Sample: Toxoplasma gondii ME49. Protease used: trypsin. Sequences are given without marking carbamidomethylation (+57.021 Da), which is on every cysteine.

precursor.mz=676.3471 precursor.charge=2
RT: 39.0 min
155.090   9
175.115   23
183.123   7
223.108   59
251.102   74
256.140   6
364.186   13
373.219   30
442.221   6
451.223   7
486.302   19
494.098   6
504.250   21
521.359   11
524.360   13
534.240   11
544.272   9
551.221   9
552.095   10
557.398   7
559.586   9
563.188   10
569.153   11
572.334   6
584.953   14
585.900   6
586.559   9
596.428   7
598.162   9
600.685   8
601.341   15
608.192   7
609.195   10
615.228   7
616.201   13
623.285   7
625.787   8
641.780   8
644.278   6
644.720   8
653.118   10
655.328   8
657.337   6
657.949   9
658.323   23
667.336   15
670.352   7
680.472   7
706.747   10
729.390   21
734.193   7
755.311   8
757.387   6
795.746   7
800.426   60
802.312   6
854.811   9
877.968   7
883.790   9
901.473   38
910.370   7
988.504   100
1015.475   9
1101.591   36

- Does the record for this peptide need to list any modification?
  No modification to report.

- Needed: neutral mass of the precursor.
  It comes to 1350.680 Da, via (m/z − 1.00728) × 2.

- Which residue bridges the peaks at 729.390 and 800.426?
  With a residue mass of 71.037, alanine (A) matches the gap of 71.036.

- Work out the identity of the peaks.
  373.219 y3 +PTR, 486.302 y4 +L, 729.390 y6 +QD, 800.426 y7 +A, 901.473 y8 +T, 988.504 y9 +S, 1101.591 y10 +L, 251.102 b2 +SY, 364.186 b3 +L, 451.223 b4 +S, 223.108 a2, 667.336 precursor-H2O^2+

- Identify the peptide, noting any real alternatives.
  1. SYLSTAQDLPTR 99%

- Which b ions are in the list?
  b2, b3 and b4.

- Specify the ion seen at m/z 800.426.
  m/z 800.426 is labelled y7, which refers to the last 7 residues (AQDLPTR), charge 1+.

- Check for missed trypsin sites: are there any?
  No missed sites.